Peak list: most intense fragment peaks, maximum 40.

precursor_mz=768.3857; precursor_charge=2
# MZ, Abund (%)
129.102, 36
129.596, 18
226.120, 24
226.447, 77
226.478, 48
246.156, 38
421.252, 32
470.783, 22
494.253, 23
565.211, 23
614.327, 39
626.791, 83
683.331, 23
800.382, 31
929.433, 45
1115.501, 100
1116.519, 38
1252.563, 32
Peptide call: VAIHWEGEPVGDAR (0.99)
Molecular formula: C68H102N20O21
Intensity explained: 58%
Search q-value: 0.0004
Neutral mass: 1534.757 Da
Assigned peaks:
1115.501 y10
626.791 y11^2
929.433 y9
614.327 y6
246.156 y2
1252.563 y11
421.252 b4
800.382 y8
683.331 y12^2

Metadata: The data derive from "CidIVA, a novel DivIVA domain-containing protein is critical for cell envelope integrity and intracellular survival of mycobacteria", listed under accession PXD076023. The peptides result from digestion with trypsin. Instrument: orbitrap (fragmentation by HCD).